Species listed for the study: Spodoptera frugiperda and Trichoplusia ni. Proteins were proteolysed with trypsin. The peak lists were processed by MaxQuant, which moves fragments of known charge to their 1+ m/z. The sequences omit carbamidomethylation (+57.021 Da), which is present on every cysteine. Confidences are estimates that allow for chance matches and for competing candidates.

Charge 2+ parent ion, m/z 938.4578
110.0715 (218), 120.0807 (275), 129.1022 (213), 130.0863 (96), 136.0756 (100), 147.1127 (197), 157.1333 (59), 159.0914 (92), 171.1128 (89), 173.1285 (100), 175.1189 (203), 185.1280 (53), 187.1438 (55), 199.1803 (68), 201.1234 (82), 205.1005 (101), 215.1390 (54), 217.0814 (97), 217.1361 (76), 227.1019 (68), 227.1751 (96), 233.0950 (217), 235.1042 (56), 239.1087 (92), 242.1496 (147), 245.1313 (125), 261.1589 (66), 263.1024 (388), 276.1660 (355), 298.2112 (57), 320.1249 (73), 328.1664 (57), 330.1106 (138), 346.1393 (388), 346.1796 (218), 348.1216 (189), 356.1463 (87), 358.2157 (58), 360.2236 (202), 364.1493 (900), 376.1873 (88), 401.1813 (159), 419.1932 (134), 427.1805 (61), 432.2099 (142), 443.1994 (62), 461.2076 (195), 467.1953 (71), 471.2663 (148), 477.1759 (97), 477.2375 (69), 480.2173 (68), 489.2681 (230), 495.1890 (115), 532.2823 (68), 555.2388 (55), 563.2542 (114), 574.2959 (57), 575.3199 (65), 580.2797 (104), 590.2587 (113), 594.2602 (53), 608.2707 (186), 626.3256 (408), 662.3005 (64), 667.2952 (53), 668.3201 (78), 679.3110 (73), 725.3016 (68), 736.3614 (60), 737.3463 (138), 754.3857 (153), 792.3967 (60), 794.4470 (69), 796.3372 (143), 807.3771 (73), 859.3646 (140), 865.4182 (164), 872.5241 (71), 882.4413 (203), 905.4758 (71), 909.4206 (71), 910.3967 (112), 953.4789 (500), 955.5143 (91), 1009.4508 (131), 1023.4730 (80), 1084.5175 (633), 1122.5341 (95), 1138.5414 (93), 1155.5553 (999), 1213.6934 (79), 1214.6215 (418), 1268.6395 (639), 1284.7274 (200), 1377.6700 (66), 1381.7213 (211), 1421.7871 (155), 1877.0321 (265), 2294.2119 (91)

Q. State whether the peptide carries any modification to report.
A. No, none to report.

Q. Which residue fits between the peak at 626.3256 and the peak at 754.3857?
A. For a gap of 128.0601, the match is glutamine (Q), with residue mass 128.0586.

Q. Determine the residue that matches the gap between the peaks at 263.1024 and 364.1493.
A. The match is threonine (T): gap 101.0469, residue mass 101.0477.

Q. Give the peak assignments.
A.
110.0715 → H immonium
120.0807 → F immonium
129.1022 → y1-H2O
130.0863 → y1-NH3
147.1127 → y1
157.1333 → internal LA-CO
185.1280 → internal LA
199.1803 → internal LL-CO
205.1005 → internal TM-CO
217.0814 → internal DT
217.1361 → internal ML-CO
227.1751 → internal LL
233.0950 → internal TM
235.1042 → a2
245.1313 → internal ML
263.1024 → b2
298.2112 → internal LLA
328.1664 → internal TML-H2O
330.1106 → internal DTM-H2O
346.1393 → b3-H2O
346.1796 → internal TML
348.1216 → internal DTM
358.2157 → internal MLL
360.2236 → y4
364.1493 → b3
461.2076 → internal DTML
467.1953 → a4
477.1759 → b4-H2O
477.2375 → y9++
489.2681 → y5
495.1890 → b4
580.2797 → a5
590.2587 → b5-H2O
608.2707 → b5
626.3256 → y6
754.3857 → y7
792.3967 → b7
882.4413 → y8
953.4789 → y9
1084.5175 → y10
1122.5341 → b10
1155.5553 → y11
1268.6395 → y12
1381.7213 → y13

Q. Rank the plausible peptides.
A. FDTMLLAMAQQHEGGVK [near certain]

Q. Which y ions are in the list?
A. y1, y4, y5, y6, y7, y8, y9, y10, y11, y12 and y13.

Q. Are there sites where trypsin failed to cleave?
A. No, none.

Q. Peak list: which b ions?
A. b2, b3, b4, b5, b7 and b10.